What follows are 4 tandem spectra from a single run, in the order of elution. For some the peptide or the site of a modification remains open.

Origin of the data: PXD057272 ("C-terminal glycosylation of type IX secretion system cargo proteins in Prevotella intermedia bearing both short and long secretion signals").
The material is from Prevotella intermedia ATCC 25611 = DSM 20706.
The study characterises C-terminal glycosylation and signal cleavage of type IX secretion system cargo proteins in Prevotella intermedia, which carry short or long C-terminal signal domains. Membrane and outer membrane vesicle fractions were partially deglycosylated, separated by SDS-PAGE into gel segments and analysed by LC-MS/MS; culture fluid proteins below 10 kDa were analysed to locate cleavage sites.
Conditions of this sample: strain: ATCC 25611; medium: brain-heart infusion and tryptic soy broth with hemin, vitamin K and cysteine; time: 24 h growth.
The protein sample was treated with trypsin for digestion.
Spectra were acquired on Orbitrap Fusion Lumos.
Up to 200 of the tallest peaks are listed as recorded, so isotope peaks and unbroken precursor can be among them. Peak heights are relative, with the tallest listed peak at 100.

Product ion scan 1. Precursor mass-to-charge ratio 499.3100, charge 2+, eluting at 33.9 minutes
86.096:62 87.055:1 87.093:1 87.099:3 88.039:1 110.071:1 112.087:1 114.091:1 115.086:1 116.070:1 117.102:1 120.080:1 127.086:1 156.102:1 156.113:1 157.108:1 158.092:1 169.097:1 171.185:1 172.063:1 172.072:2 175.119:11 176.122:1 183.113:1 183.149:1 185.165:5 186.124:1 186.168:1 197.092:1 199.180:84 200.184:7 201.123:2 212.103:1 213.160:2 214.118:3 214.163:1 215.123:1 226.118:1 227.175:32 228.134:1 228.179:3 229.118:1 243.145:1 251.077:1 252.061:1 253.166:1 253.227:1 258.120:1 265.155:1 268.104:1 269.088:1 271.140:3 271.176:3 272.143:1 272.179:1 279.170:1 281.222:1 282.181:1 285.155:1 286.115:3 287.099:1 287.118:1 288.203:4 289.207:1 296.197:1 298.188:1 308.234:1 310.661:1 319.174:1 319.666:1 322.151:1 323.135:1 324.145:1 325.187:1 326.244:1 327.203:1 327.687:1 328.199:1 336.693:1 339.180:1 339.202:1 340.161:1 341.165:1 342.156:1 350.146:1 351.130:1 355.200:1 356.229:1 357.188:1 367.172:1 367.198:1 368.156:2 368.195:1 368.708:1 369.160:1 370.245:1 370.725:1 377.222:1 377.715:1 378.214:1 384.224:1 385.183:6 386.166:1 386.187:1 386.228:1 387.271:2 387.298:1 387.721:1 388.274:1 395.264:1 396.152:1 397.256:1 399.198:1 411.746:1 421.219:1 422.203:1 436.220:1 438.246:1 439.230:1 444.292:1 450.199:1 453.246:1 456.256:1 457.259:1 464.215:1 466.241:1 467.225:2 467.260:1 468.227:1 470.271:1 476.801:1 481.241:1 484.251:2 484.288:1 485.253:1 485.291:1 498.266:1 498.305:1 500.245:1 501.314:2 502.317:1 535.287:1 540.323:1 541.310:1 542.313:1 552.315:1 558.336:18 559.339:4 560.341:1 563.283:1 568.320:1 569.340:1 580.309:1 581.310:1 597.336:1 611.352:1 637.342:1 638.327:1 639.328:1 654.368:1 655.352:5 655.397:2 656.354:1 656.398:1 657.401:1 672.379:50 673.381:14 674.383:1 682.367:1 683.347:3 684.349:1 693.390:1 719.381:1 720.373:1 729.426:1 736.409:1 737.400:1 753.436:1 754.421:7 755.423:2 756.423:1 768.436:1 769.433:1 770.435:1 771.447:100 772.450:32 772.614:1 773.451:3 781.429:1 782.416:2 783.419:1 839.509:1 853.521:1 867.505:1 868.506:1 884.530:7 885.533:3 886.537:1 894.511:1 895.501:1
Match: LIVNGNVIR
ID confidence: secure, 99%
Cleavages seen: 8 of 8; Residues whose order the peaks leave open: none
Ions assigned: 86.096 is Imm-L/I, 87.055 is Imm-N, 87.099 is Imm-L/I M+1, 112.087 is Imm-R-NH3, 157.108 is y1-H2O, 158.092 is y1-NH3, 172.072 is internal-NG, 175.119 is y1, 176.122 is y1 M+1, 185.165 is internal-IV-CO, 186.124 is internal-VN-CO, 186.168 is internal-IV-CO M+1, 199.180 is a2, 200.184 is a2 M+1, 213.160 is internal-IV, 214.118 is internal-VN, 214.163 is internal-IV M+1, 215.123 is internal-VN M+1, 227.175 is b2, 228.179 is b2 M+1, 271.140 is internal-VNG, 271.176 is y2-NH3, 272.143 is internal-VNG M+1, 272.179 is y2-NH3 M+1, 286.115 is internal-NGN, 287.118 is internal-NGN M+1, 288.203 is y2, 289.207 is y2 M+1, 308.234 is b3-H2O, 326.244 is b3, 327.203 is internal-IVN, 336.693 is y6 2+, 370.245 is y3-NH3, 377.715 is y7-NH3 2+, 378.214 is y7-NH3 2+ M+1, 384.224 is internal-IVNG, 385.183 is internal-VNGN, 386.187 is internal-VNGN M+1, 386.228 is y7 2+, 387.271 is y3, 388.274 is y3 M+1, 484.288 is y4-NH3, 485.291 is y4-NH3 M+1, 501.314 is y4, 502.317 is y4 M+1, 541.310 is y5-NH3, 542.313 is y5-NH3 M+1, 558.336 is y5, 559.339 is y5 M+1, 560.341 is y5 M+2, 611.352 is b6, 655.352 is y6-NH3, 656.354 is y6-NH3 M+1, 672.379 is y6, 673.381 is y6 M+1, 674.383 is y6 M+2, 693.390 is b7-NH3, 754.421 is y7-NH3, 755.423 is y7-NH3 M+1, 756.423 is y7-NH3 M+2, 771.447 is y7, 772.450 is y7 M+1, 773.451 is y7 M+2, 867.505 is y8-NH3, 868.506 is y8-NH3 M+1, 884.530 is y8, 885.533 is y8 M+1, 886.537 is y8 M+2

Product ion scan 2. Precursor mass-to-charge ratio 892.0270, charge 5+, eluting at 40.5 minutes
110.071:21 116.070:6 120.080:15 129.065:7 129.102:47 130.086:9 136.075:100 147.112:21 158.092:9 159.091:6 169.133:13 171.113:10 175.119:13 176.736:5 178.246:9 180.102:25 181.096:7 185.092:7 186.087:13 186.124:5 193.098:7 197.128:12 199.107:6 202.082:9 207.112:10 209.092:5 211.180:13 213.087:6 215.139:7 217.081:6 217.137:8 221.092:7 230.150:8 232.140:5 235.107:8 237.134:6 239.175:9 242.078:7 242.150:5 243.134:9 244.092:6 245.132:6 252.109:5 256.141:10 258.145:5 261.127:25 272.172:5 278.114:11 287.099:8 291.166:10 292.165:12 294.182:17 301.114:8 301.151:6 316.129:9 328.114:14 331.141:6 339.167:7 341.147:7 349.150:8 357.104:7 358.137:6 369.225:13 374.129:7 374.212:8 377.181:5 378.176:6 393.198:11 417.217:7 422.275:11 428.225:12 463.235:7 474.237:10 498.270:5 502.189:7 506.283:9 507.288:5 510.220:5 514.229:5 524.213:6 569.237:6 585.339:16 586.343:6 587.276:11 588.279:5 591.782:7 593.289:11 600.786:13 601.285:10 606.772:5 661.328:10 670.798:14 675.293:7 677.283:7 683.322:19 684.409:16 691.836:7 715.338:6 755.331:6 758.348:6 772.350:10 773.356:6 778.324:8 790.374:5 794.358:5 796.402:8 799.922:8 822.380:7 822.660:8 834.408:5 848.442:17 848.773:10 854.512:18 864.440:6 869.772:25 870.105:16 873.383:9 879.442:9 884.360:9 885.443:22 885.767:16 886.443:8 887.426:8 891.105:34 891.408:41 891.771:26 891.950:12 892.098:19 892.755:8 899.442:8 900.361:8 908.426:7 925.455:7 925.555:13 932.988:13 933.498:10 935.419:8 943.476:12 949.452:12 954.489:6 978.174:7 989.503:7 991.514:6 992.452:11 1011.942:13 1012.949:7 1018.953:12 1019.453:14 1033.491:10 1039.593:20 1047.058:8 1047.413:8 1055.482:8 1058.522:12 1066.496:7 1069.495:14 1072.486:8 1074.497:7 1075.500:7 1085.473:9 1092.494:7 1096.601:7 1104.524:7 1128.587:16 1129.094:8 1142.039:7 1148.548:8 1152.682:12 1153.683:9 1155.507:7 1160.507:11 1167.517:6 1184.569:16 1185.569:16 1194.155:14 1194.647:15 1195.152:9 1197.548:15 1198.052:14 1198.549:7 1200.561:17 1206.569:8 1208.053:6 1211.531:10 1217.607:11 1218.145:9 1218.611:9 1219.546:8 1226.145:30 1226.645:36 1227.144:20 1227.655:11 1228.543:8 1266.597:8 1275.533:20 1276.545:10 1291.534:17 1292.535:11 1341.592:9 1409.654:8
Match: TKNDGAGQYGYNAYSNGDQPVYNIHNSM[Oxidation]VQLNAGIVYKFK via the M+1 peak
ID confidence: uncertain, 55%
Other candidates: TKNDGAGQYGYNAYSN[Deamidated]GDQPVYNIHNSM[Oxidation]VQLNAGIVYKFK (outside chance, 25%)
Deamidation and a 13C precursor both add about 1 Da.
Ions assigned (best match): 110.071 is Imm-H, 120.080 is Imm-F, 129.102 is y1-H2O, 130.086 is y1-NH3, 136.075 is Imm-Y, 147.112 is y1, 186.087 is internal-GAG, 230.150 is b2, 242.150 is internal-AGI, 244.092 is internal-DGA, 287.099 is internal-NDG, 294.182 is y2, 301.114 is internal-GDQ, 341.147 is internal-DQP, 349.150 is internal-GQY, 358.137 is internal-NDGA, 374.129 is internal-SNGD, 377.181 is internal-VYN, 422.275 is y3, 474.237 is internal-PVYN, 585.339 is y4, 586.343 is y4 M+1, 587.276 is b6, 588.279 is b6 M+1, 670.798 is b13 2+, 684.409 is y5, 755.331 is b8-NH3, 772.350 is b8, 773.356 is b8 M+1, 854.512 is y7, 925.555 is y8, 932.988 is y16 2+, 933.498 is y16 2+ M+1, 935.419 is b9, 992.452 is b10, 1039.593 is y9, 1152.682 is y10, 1153.683 is y10 M+1, 1155.507 is b11, 1226.145 is y21 2+, 1226.645 is y21 2+ M+1, 1227.144 is y21 2+ M+2, 1227.655 is y21 2+ M+3

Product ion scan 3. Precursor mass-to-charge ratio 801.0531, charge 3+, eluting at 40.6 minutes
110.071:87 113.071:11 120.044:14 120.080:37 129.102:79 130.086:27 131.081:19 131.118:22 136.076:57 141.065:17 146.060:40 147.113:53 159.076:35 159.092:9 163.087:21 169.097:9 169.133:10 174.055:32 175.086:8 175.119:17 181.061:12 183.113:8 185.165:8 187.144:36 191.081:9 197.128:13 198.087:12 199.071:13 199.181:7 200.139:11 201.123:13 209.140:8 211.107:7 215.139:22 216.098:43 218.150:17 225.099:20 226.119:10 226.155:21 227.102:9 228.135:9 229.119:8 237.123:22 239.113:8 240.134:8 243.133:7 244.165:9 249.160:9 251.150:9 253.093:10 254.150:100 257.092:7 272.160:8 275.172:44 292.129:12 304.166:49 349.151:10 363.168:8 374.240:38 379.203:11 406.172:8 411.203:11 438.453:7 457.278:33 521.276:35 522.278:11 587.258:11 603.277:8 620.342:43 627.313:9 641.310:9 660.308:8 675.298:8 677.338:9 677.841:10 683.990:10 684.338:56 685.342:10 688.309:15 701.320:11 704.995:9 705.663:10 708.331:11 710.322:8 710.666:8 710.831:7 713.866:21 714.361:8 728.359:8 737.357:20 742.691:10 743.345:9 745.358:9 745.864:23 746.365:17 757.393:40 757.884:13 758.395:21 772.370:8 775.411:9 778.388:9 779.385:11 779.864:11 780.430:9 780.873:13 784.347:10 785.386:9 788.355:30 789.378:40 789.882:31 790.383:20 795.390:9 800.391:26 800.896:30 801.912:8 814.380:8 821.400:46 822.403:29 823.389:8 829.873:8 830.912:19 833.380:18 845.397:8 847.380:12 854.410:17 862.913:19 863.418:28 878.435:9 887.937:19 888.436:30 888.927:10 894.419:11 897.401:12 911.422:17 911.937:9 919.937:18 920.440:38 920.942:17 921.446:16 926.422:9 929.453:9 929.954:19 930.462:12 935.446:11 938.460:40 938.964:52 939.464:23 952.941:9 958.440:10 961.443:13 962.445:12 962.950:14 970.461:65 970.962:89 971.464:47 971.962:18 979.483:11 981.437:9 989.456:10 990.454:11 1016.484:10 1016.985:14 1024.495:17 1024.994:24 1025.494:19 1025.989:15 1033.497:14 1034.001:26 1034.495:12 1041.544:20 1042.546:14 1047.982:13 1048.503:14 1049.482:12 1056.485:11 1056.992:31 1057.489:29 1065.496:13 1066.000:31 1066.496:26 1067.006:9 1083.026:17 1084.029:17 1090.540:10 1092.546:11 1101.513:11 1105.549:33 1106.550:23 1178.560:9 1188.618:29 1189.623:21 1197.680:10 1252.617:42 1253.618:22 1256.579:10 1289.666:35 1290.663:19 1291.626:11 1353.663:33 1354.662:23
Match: GTLW[Trp->Kynurenin]TNFSHTFGNLHYM[Oxidation]VGAK
ID confidence: probable, 90%
Cleavages seen: 17 of 20; Residues whose order the peaks leave open: G1-T2, G12-L14
Ions assigned: 110.071 is Imm-H, 120.080 is Imm-F, 129.102 is y1-H2O, 130.086 is y1-NH3, 131.081 is a2, 136.076 is Imm-Y, 141.065 is b2-H2O, 147.113 is y1, 159.076 is b2, 159.092 is Imm-W, 187.144 is internal-TL-CO, 197.128 is internal-TL-H2O, 198.087 is internal-TN-H2O, 200.139 is y2-H2O, 201.123 is y2-NH3, 215.139 is internal-TL, 216.098 is internal-TN, 218.150 is y2, 225.099 is internal-SH, 228.135 is internal-NL, 239.113 is internal-HT, 244.165 is a3, 251.150 is internal-LH, 254.150 is b3-H2O, 272.160 is b3, 275.172 is y3, 292.129 is internal-W[Trp->Kynurenin]T, 304.166 is internal-LW[Trp->Kynurenin], 349.151 is internal-NFS, 363.168 is internal-TNF, 374.240 is y4, 379.203 is y7-CH4SO 2+, 406.172 is internal-W[Trp->Kynurenin]TN, 411.203 is y7 2+, 457.278 is y5-CH4SO, 521.276 is y5, 522.278 is y5 M+1, 620.342 is y6-CH4SO, 684.338 is y6, 685.342 is y6 M+1, 710.666 is y18 3+, 713.866 is y13-CH4SO 2+, 714.361 is y13-CH4SO 2+ M+1, 737.357 is y13-NH3 2+, 745.864 is y13 2+, 746.365 is y13 2+ M+1, 780.873 is y14-NH3 2+, 789.378 is y14 2+, 789.882 is y14 2+ M+1, 790.383 is y14 2+ M+2, 821.400 is y7, 822.403 is y7 M+1, 830.912 is y15-CH4SO 2+, 862.913 is y15 2+, 863.418 is y15 2+ M+1, 887.937 is y16-CH4SO 2+, 888.436 is y16-CH4SO 2+ M+1, 911.422 is b8, 919.937 is y16 2+, 920.440 is y16 2+ M+1, 920.942 is y16 2+ M+2, 921.446 is y16 2+ M+3, 938.460 is y17-CH4SO 2+, 938.964 is y17-CH4SO 2+ M+1, 939.464 is y17-CH4SO 2+ M+2, 970.461 is y17 2+, 970.962 is y17 2+ M+1, 971.464 is y17 2+ M+2, 971.962 is y17 2+ M+3, 1033.497 is y18-CH4SO 2+, 1034.001 is y18-CH4SO 2+ M+1, 1034.495 is y18-CH4SO 2+ M+2, 1041.544 is y10-CH4SO, 1042.546 is y10-CH4SO M+1, 1056.485 is y18-H2O 2+, 1056.992 is y18-NH3 2+, 1057.489 is y18-NH3 2+ M+1, 1065.496 is y18 2+, 1066.000 is y18 2+ M+1, 1066.496 is y18 2+ M+2, 1067.006 is y18 2+ M+3, 1105.549 is y10, 1106.550 is y10 M+1, 1188.618 is y11-CH4SO, 1189.623 is y11-CH4SO M+1, 1252.617 is y11, 1253.618 is y11 M+1, 1289.666 is y12-CH4SO, 1290.663 is y12-CH4SO M+1, 1353.663 is y12, 1354.662 is y12 M+1

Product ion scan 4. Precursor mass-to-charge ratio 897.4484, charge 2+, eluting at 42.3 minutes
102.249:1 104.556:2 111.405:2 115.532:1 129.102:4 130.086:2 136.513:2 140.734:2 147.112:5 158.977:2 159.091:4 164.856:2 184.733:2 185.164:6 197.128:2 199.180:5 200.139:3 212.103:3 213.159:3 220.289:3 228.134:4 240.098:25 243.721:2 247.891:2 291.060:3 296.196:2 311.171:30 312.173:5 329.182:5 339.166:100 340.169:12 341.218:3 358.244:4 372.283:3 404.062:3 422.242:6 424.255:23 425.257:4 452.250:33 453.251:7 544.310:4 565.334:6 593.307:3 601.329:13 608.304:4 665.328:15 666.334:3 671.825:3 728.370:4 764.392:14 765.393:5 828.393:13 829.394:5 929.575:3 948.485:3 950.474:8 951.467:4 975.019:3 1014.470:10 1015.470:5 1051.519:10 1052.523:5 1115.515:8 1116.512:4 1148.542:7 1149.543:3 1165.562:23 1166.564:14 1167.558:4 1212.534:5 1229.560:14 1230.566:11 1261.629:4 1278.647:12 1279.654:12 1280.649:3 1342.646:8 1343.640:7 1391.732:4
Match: [Glu->pyro-Glu]-EQVIINTWYGGEM[Oxidation]KK
ID confidence: favoured, 75%
Ions assigned: 129.102 is y1-H2O, 130.086 is y1-NH3, 147.112 is y1, 159.091 is Imm-W, 185.164 is internal-VI-CO, 200.139 is internal-QV-CO, 212.103 is a2, 213.159 is internal-VI, 228.134 is internal-QV, 240.098 is b2, 311.171 is a3, 312.173 is a3 M+1, 329.182 is internal-INT, 339.166 is b3, 340.169 is b3 M+1, 341.218 is internal-QVI, 358.244 is y3-CH4SO, 422.242 is y3, 424.255 is a4, 425.257 is a4 M+1, 452.250 is b4, 453.251 is b4 M+1, 544.310 is y5-CH4SO, 565.334 is b5, 601.329 is y6-CH4SO, 608.304 is y5, 665.328 is y6, 666.334 is y6 M+1, 671.825 is y11 2+, 728.370 is y12 2+, 764.392 is y7-CH4SO, 765.393 is y7-CH4SO M+1, 828.393 is y7, 829.394 is y7 M+1, 948.485 is b8-H2O, 950.474 is y8-CH4SO, 1014.470 is y8, 1015.470 is y8 M+1, 1051.519 is y9-CH4SO, 1052.523 is y9-CH4SO M+1, 1115.515 is y9, 1116.512 is y9 M+1, 1165.562 is y10-CH4SO, 1166.564 is y10-CH4SO M+1, 1167.558 is y10-CH4SO M+2, 1212.534 is y10-NH3, 1229.560 is y10, 1230.566 is y10 M+1, 1278.647 is y11-CH4SO, 1279.654 is y11-CH4SO M+1, 1280.649 is y11-CH4SO M+2, 1342.646 is y11, 1343.640 is y11 M+1, 1391.732 is y12-CH4SO